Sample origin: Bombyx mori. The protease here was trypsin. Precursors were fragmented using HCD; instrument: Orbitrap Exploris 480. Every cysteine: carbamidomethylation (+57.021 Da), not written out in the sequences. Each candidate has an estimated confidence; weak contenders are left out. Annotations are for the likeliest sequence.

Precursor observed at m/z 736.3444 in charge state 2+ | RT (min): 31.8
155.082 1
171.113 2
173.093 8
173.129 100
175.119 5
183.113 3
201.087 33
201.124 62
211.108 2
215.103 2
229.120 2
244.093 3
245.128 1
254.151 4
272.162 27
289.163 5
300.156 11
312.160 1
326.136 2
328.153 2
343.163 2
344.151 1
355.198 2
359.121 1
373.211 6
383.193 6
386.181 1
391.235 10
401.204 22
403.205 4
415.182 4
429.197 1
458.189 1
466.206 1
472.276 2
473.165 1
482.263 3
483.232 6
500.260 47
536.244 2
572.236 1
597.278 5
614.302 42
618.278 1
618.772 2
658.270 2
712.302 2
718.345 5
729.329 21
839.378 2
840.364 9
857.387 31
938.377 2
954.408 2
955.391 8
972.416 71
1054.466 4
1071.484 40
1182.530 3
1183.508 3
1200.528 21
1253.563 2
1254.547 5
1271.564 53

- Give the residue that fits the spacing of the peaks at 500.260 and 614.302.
  It works out to 114.042, which fits asparagine (N) (residue mass 114.043).

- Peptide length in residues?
  Its length is 13 residues.

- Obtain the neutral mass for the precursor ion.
  Applying (m/z − 1.00728) × 2 yields 1470.674 Da.

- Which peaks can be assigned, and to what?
  175.119 y1 +R, 289.163 y2 +N, 403.205 y3 +N, 500.260 y4 +P, 614.302 y5 +N, 729.329 y6 +D, 857.387 y7 +Q, 429.197 y7²⁺, 1071.484 y9 +VD, 536.244 y9²⁺, 1200.528 y10 +E, 1271.564 y11 +A, 201.124 b2 +TV, 272.162 b3 +A, 401.204 b4 +E, 386.181 y3-NH3, 483.232 y4-NH3, 712.302 y6-NH3, 839.378 y7-H2O, 1054.466 y9-NH3, 1253.563 y11-H2O, 1254.547 y11-NH3, 183.113 b2-H2O, 254.151 b3-H2O, 383.193 b4-H2O, 482.263 b5-H2O, 173.129 a2, 373.211 a4, 171.113 internal-VA, 173.093 internal-AE-CO, 201.087 internal-AE, 211.108 internal-EV-H2O, 215.103 internal-VD, 229.120 internal-EV, 244.093 internal-DQ, 300.156 internal-VAE, 343.163 internal-VDQ, 359.121 internal-DQD, 415.182 internal-AEVD, 458.189 internal-VDQD, 473.165 internal-DQDN

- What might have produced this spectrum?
  TVAEVDQDNPNNR (99%)

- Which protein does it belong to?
  Regucalcin (101745537, A0A8R2AL58), residues 105 to 117.

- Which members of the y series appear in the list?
  y1, y2, y3, y4, y5, y6, y7, y9, y10 and y11.